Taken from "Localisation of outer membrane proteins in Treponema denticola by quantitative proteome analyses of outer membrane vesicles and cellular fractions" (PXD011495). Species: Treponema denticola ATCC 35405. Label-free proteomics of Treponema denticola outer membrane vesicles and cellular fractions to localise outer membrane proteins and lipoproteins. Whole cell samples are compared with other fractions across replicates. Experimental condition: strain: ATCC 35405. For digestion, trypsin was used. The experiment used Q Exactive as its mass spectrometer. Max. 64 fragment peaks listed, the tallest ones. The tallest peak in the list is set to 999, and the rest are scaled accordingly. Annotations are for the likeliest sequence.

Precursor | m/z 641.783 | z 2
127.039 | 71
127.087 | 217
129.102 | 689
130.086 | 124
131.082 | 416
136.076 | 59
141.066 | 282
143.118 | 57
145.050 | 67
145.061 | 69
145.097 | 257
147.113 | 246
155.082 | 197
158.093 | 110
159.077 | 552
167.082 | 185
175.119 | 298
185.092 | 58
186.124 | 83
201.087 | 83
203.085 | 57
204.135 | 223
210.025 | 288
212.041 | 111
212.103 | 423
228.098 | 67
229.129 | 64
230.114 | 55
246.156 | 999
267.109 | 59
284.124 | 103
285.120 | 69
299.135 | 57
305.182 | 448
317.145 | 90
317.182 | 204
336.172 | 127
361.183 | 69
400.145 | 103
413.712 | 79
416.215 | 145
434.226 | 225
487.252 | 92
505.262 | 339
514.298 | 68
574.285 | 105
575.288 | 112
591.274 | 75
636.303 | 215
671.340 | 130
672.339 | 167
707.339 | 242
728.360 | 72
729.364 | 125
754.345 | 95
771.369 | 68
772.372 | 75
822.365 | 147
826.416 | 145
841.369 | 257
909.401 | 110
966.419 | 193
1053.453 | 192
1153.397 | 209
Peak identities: {"y1 +K": 147.113, "y2 +G": 204.135, "y3 +T": 305.182, "y4 +E": 434.226, "y5 +A": 505.262, "y6 +M": 636.303, "y7 +A": 707.339, "y8 +D": 822.365, "y9 +S": 909.401, "y10 +G": 966.419, "y11 +S": 1053.453, "b2 +AS": 159.077, "b3 +A": 230.114, "b4 +S": 317.145, "y1-H2O": 129.102, "y1-NH3": 130.086, "y2-H2O": 186.124, "y4-H2O": 416.215, "y5-H2O": 487.252, "b2-H2O": 141.066, "b3-H2O": 212.103, "b4-H2O": 299.135, "a2": 131.082, "SG internal": 145.061, "AE internal": 201.087, "AM internal": 203.085}
What it could be:
  ASASGSDAMAETGK | 99%
Elemental formula: C49H83N15O23S; Calculated mass: 1281.5507 Da; Intensity explained: 51%; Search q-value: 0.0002; Organism: Treponema denticola; Precursor neutral mass: 1281.551 Da; Order taken from the database: A1-S2